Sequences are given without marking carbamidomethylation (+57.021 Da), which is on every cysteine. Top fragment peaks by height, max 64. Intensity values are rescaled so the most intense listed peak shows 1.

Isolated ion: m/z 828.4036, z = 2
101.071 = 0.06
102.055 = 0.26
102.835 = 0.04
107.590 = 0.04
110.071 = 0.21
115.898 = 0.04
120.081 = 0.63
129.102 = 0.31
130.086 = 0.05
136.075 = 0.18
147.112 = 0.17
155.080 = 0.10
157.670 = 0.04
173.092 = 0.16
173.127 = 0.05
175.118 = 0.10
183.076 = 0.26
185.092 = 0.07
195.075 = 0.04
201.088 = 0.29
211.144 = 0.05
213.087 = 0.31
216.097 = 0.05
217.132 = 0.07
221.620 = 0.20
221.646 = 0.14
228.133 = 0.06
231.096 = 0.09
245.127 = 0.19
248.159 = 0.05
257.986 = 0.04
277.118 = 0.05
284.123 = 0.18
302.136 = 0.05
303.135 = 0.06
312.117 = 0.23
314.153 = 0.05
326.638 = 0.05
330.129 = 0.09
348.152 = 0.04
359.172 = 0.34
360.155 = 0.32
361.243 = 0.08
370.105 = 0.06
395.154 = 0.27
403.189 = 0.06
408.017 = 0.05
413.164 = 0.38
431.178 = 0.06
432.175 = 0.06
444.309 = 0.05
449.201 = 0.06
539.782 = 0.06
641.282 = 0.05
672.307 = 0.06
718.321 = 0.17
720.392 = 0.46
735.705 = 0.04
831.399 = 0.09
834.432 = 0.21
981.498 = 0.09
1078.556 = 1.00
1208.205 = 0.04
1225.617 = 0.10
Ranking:
#1 Q[Deamidated]AETFPFNPFDLTK	secure, 99%
Chemical formula: C78H110N16O24
Monoisotopic mass: 1654.7879 Da
Precursor mass error: +2.9 ppm
Matched intensity: 70%
Bonds covered: 10 of 13
Species: Homo sapiens
Order taken from the database: Q1-A2, P9-D11
Peak assignments:
a1	102.055
immonium F	120.081
y1-H2O	129.102
y1-NH3	130.086
y1	147.112
a2	173.092
b2-H2O	183.076
b2	201.088
internal ET-H2O	213.087
internal FP-CO	217.132
internal ET	231.096
internal FP	245.127
y2	248.159
a3	302.136
b3-H2O	312.117
b3	330.129
internal PFN	359.172
internal PFD	360.155
y3	361.243
b4-H2O	413.164
b4	431.178
internal AETF	449.201
y9^2	539.782
internal PFNPFD	718.321
y6	720.392
y7	834.432
y8	981.498
y9	1078.556
y10	1225.617

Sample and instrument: The analysed material came from Homo sapiens. Sample details: material: liver tissue; method: LC-MS/MS, Q Exactive HF. Fragmented using HCD.